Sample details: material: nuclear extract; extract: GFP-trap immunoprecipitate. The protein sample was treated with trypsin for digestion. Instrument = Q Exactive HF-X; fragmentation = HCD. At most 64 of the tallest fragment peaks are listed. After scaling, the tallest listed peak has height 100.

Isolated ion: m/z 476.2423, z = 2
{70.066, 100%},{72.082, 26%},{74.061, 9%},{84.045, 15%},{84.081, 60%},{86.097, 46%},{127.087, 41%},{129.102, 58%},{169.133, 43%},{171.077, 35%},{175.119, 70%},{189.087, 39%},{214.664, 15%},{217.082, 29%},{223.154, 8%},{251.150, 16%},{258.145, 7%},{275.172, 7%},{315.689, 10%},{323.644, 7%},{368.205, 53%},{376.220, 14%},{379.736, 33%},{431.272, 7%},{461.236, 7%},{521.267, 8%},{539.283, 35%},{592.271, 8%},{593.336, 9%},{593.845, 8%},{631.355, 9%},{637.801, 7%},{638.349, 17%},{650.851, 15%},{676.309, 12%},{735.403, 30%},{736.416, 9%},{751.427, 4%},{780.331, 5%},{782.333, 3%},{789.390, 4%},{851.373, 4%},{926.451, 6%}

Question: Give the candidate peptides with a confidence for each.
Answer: TDPVYTQK
Match probability: 99%
Alternative assignments: none close

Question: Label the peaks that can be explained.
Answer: y2 +QK (275.172), y3 +T (376.220), y4 +Y (539.283), y5 +V (638.349), y6 +P (735.403), y6(2+) (368.205), b2 +TD (217.082), y1-18 (129.102), y2-17 (258.145), y4-18 (521.267), a1 (74.061), a2 (189.087), internal PVYT (461.236), imm. P (70.066), imm. V (72.082), imm. Q-17 (84.045), imm. K-17 (84.081)

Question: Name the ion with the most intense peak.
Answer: m/z 70.066 is assigned as imm. P, that is, the immonium ion of proline.

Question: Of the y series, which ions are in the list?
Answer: y2, y3, y4, y5 and y6.

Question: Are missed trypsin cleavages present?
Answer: None.